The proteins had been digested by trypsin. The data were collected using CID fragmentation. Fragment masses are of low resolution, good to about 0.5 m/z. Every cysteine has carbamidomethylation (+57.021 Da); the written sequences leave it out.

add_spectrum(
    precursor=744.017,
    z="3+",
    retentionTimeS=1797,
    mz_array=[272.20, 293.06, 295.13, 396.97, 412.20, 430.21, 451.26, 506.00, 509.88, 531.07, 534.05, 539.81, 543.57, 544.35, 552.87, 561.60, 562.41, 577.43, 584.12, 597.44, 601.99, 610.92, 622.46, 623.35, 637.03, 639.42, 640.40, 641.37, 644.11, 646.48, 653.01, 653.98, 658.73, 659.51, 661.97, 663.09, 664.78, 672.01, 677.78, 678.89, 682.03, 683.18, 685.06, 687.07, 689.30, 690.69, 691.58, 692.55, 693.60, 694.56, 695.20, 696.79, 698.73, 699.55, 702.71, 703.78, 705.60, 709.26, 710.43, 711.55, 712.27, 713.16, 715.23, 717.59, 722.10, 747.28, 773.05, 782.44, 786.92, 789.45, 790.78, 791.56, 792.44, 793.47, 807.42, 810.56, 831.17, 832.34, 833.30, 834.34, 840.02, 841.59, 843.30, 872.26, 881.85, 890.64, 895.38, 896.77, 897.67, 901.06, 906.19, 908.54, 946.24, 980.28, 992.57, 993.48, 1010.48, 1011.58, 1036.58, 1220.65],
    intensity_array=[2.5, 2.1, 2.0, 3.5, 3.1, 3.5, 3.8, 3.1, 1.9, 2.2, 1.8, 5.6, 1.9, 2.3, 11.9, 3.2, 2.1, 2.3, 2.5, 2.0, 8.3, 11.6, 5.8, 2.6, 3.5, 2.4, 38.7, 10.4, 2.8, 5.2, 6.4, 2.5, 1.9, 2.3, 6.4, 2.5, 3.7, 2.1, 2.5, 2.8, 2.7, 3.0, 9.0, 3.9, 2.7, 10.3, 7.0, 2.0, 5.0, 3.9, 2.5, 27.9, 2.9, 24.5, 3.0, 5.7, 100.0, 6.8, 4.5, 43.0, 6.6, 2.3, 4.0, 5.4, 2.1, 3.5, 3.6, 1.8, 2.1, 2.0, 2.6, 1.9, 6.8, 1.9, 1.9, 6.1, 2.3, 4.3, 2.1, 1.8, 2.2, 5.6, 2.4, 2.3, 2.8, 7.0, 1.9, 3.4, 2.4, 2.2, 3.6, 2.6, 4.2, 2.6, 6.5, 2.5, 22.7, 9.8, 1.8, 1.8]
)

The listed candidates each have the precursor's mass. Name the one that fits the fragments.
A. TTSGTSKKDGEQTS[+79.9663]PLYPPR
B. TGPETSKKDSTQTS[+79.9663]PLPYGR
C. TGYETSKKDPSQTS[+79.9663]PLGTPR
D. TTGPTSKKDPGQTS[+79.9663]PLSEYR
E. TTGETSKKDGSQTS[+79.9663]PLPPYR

The peptide is TGYETSKKDPSQTS[+79.9663]PLGTPR (C).

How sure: very likely
What each peak is: 430.21 (y4), 451.26 (b4), 601.99 (y11-H2O++), 610.92 (y11++), 640.40 (y6), 641.37 (y6 iso1), 711.55 (prec-H3PO4+++), 810.56 (y8-H3PO4), 908.54 (y8), 1010.48 (b9), 1011.58 (b9 iso1), 1220.65 (y11)